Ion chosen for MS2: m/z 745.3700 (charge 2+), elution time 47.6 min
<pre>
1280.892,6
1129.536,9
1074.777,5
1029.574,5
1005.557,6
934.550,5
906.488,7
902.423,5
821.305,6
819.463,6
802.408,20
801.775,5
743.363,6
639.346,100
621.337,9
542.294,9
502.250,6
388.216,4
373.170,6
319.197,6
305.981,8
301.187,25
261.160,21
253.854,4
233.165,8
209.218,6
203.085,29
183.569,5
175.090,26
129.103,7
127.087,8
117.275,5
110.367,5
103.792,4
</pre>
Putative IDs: {"AMLDSGIYPPGSPGK": "90%"}
Mods: none; Calculated monoisotopic mass: 1488.7283 Da; Error: -1.9 ppm; Bond coverage: 6 of 14; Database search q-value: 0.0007; Protein match: SNARE-associated protein Snapin (SNAPIN, O95295); Position in protein: 122-136; Protein's organism: Homo sapiens; Neutral mass: 1488.725 Da; Residues the ladder does not order: A1-M2, L3-I7, P10-G11, P13-K15
Fragment ions:
m/z 129.103: y1-H2O
m/z 175.090: a2
m/z 203.085: b2
m/z 301.187: y3
m/z 373.170: int LDSG
m/z 388.216: y4
m/z 542.294: y6
m/z 621.337: y7-H2O
m/z 639.346: y7
m/z 802.408: y8

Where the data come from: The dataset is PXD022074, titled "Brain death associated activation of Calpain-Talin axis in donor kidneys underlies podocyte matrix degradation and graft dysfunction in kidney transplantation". The sample originates from Homo sapiens. Sample conditions: run type: fraction series; material: kidney cortex biopsy, pooled; fraction: gel slice 22. Digestion of the proteins employed trypsin. The instrument used was Q Exactive HF.